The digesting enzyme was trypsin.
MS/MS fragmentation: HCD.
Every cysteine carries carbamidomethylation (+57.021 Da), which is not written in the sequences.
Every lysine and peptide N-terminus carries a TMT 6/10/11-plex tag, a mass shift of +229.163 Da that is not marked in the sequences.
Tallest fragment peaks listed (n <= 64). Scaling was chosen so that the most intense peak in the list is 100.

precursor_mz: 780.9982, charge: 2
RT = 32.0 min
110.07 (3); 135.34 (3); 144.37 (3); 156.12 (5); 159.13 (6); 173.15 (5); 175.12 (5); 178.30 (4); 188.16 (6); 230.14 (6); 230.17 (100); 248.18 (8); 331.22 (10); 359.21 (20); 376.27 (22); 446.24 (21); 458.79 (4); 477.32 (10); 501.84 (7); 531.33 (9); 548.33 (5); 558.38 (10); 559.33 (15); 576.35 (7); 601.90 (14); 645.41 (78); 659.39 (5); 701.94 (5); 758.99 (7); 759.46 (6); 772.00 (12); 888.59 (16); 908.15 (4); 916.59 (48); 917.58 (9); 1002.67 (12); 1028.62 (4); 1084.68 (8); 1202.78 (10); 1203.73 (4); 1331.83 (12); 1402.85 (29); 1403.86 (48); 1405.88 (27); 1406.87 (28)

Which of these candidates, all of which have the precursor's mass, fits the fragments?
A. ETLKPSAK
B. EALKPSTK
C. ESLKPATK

Best fit: C
The b and y ion matches total 4 for A, 6 for B and 14 for C.

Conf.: almost certain
Ions assigned:
376.27	y1
477.32	y2
645.41	y4
1002.67	y5
501.84	y5++
558.38	y6++
1202.78	y7
601.90	y7++
359.21	b1
446.24	b2
559.33	b3
916.59	b4
458.79	b4++
1084.68	b6
331.22	a1
531.33	a3
888.59	a4
772.00	prec-H2O++
230.17	intact tag